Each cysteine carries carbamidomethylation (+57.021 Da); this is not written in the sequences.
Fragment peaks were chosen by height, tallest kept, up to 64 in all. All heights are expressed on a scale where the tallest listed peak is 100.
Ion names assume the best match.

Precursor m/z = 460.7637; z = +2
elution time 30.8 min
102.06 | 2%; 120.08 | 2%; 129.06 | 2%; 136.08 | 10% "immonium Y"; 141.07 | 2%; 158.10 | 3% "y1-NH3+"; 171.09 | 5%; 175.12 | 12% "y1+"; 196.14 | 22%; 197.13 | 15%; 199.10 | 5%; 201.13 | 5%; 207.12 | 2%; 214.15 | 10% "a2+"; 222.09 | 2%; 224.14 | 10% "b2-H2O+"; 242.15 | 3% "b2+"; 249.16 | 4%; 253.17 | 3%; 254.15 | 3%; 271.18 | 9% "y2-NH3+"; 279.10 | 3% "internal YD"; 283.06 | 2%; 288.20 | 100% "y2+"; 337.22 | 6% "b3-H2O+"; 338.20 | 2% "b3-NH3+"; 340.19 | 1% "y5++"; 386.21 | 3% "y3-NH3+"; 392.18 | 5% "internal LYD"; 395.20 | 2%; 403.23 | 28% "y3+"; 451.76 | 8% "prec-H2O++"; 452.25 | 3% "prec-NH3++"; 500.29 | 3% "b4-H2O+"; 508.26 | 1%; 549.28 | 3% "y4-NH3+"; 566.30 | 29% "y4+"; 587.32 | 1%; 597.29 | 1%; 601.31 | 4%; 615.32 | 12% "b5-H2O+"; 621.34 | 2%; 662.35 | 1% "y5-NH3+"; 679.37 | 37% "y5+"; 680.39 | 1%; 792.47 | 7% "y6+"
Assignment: QLLYDIR
Estimated probability: 0.98
PTMs: none
Theoretical neutral mass: 919.5127 Da
Precursor mass error: +0.1 ppm
Matched intensity: 78%
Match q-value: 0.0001

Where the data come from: Sampled organism(s): Oryctolagus cuniculus. Experimental condition: strain: paternal line R; material: seminal plasma; extract: 1D SDS-PAGE gel slices, in-gel trypsin digest. For digestion, trypsin was used. Tandem mass spectra were obtained on TripleTOF 5600.